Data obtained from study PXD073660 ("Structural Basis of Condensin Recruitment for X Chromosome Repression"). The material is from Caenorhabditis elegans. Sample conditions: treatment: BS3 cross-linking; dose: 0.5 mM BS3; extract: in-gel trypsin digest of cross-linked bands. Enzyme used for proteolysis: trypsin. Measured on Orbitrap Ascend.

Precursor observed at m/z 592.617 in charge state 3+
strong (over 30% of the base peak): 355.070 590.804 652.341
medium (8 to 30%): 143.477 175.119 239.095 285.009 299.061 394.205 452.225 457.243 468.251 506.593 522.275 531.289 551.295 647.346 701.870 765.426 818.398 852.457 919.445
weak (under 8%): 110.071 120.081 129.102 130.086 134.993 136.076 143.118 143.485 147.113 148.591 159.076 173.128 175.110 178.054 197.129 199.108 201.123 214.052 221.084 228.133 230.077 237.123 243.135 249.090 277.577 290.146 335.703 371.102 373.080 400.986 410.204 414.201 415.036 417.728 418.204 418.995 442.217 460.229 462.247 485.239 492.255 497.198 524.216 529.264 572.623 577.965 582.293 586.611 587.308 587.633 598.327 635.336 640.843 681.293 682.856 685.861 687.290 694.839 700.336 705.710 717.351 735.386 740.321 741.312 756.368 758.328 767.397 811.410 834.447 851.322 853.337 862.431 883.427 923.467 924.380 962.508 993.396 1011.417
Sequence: DNTELNAVTTE(cam)LQDR, 90%
Monoisotopic mass: 1774.8333 Da
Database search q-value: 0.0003
Protein: Chromosome condensation protein dpy-27 (dpy-27, P48996)
Species: Caenorhabditis elegans
Measured neutral mass: 1774.829 Da
Residues the ladder does not order: D1-N2, T3-N6
Peaks accounted for: 175.119 y1; 230.077 b2; 290.146 y2; 418.204 y3; 460.229 y7^2; 531.289 y4; 586.611 precursor-H2O^3; 687.290 b6; 717.351 y5; 740.321 b7-H2O; 758.328 b7; 818.398 y6; 919.445 y7